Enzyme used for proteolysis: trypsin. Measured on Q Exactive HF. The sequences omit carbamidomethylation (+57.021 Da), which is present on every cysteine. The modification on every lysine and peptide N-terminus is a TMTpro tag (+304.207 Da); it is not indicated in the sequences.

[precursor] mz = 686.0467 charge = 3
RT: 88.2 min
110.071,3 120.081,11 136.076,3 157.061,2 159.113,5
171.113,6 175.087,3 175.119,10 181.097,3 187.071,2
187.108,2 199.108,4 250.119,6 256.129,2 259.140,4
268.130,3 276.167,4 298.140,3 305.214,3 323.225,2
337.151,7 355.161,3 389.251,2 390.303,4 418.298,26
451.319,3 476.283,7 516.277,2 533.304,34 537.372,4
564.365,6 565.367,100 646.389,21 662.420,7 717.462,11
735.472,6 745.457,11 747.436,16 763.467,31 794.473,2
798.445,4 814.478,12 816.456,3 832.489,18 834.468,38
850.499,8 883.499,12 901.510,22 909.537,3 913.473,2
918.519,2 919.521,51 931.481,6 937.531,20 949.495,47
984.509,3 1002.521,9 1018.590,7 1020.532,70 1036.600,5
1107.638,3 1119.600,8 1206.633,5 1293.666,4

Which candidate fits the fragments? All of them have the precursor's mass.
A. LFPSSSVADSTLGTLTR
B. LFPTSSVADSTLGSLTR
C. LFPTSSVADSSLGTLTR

B, i.e. LFPTSSVADSTLGSLTR.

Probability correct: 99%
Fragment matches:
  175.119 y_1
  276.167 y_2
  389.251 y_3
  476.283 y_4
  533.304 y_5
  646.389 y_6
  747.436 y_7
  834.468 y_8
  949.495 y_9
  1020.532 y_10
  1119.600 y_11
  1206.633 y_12
  1293.666 y_13
  418.298 b_1
  565.367 b_2
  662.420 b_3
  763.467 b_4
  850.499 b_5
  937.531 b_6
  1036.600 b_7
  1107.638 b_8
  259.140 y_2-NH3
  516.277 y_5-NH3
  816.456 y_8-H2O
  931.481 y_9-H2O
  1002.521 y_10-H2O
  745.457 b_4-H2O
  832.489 b_5-H2O
  919.521 b_6-H2O
  1018.590 b_7-H2O
  390.303 a_1
  537.372 a_2
  735.472 a_4
  909.537 a_6
  159.113 int. SV-CO
  171.113 int. VA
  181.097 int. PT-H2O
  187.071 int. AD
  187.108 int. SV
  199.108 int. PT
  120.081 imm F
  305.214 tag ion